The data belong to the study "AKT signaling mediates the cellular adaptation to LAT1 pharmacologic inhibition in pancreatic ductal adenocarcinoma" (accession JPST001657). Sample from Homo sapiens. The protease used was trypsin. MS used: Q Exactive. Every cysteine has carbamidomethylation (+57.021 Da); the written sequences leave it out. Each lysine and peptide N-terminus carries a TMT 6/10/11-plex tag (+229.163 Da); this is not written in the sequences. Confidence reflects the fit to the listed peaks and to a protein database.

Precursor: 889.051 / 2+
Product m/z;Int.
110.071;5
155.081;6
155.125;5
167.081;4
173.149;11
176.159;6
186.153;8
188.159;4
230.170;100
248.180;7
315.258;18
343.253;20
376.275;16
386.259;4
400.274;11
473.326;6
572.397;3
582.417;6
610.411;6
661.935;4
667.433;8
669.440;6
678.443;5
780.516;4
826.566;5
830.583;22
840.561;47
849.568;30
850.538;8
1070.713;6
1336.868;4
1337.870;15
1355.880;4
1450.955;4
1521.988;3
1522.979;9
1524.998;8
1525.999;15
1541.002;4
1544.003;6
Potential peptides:
1) IGPLGLS[Phospho]PKK (0.99)
Formula: C71[13C]12H145N15[15N]3O21P
Backbone bonds with an ion: 7 of 9
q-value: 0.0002
From protein: Large ribosomal subunit protein uL11 (RPL12, P30050)
Order not fixed by the main ion series: P3-L4, P8-K9
Annotated peaks:
y1+ +K: 376.275
y3+ +PK: 830.583
b1+ +I: 343.253
b2+ +G: 400.274
b4+ +PL: 610.411
b5+ +G: 667.433
b6+ +L: 780.516
y9-H3PO4+: 1336.868
a1+: 315.258
a4+: 582.417
intact tag: 230.170